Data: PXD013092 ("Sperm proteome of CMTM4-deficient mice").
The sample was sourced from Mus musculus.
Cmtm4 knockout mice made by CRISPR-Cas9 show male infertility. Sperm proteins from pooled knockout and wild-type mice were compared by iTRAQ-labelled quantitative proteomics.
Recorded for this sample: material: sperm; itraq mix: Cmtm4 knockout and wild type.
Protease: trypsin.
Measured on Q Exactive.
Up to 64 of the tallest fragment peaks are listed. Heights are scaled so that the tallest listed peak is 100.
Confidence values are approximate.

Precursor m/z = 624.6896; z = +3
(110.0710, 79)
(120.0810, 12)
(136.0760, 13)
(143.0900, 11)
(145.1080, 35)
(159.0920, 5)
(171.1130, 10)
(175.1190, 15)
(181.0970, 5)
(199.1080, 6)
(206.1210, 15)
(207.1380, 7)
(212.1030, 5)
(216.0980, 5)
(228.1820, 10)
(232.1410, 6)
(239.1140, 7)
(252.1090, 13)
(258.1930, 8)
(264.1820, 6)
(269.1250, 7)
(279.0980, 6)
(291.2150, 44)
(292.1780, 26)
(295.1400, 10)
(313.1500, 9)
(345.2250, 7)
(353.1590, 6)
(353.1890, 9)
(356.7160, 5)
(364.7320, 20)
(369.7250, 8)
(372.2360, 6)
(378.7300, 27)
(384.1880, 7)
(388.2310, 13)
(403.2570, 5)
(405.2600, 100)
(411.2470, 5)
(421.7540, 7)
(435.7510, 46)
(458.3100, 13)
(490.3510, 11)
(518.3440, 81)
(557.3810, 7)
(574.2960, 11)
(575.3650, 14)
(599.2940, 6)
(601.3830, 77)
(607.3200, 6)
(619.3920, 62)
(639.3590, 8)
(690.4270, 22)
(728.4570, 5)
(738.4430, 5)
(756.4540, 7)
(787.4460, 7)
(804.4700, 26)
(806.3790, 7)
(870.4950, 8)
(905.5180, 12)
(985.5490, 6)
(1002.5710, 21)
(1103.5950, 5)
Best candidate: [+144.1021]-FLITHNPTNATLNK[+144.1021] [0.98]
PTMs: an iTRAQ 4-plex tag on the N-terminus and an iTRAQ 4-plex tag on K14
Calculated mass: 1871.0509 Da
Mass error: -2.1 ppm
Cleavages seen: 10 of 13
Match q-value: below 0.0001
Observed mass: 1871.047 Da
Order not fixed by the main ion series: A10-N13
Ions assigned: 405.2600 = b2; 518.3440 = b3; 110.0710 = immonium H; 601.3830 = b4-18; 619.3920 = b4; 435.7510 = b6^2; 291.2150 = y1; 145.1080 = intact tag; 378.7300 = b5^2; 292.1780 = b1; 804.4700 = y6; 690.4270 = y5; 1002.5710 = y8; 252.1090 = HN internal; 388.2310 = y2-17; 905.5180 = y7; 120.0810 = immonium F; 490.3510 = a3; 295.1400 = NPT-18 internal; 171.1130 = PT-28 internal; 313.1500 = NPT internal; 369.7250 = b5-18^2; 870.4950 = b6; 787.4460 = y6-17; 239.1140 = TH internal; 756.4540 = b5; 384.1880 = PTNA internal; 353.1590 = THN internal; 985.5490 = y8-17; 264.1820 = a1; 199.1080 = PT internal; 728.4570 = a5; 216.0980 = TN internal; 738.4430 = b5-18; 212.1030 = NP internal; 181.0970 = PT-18 internal